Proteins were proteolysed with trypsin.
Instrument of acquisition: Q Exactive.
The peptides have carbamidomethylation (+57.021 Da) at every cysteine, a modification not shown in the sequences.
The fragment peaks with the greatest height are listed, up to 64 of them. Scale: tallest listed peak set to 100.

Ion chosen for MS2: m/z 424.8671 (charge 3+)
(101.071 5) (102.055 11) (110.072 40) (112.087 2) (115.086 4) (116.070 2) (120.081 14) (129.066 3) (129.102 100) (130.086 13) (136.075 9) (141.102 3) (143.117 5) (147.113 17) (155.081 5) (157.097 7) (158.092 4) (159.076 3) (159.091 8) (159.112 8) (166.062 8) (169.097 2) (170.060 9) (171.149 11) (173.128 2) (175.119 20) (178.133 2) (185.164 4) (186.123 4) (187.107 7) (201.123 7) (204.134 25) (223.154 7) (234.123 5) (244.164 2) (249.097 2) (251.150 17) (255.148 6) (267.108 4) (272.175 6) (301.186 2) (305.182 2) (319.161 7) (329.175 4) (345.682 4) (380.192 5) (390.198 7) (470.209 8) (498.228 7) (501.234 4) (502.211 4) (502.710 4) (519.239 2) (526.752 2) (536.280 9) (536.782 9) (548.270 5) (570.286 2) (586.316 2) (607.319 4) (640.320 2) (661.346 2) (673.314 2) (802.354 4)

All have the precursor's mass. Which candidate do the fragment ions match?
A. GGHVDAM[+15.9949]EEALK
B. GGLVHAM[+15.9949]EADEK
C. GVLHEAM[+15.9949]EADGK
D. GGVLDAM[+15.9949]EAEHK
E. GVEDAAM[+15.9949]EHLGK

Best fit: C
Counting the matched b and y ions gives 1 for A, 1 for B, 9 for C, 1 for D and 4 for E.

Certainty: 99%
Matched peaks:
129.102 → a2+
110.072 → immonium H
204.134 → y2+
251.150 → int. LH
147.113 → y1+
130.086 → y1-NH3+
102.055 → immonium E
536.280 → b5+
470.209 → y9-CH4SO++
187.107 → y2-NH3+
319.161 → y3+
157.097 → b2+
223.154 → int. LH-CO
390.198 → y4+
380.192 → int. LHE
502.710 → y9++ isotope
267.108 → int. HE
501.234 → y5-H2O+
186.123 → y2-H2O+
607.319 → b6+
802.354 → y8-CH4SO+
502.211 → y9++
519.239 → y5+
249.097 → int. HE-H2O
673.314 → y7-CH4SO+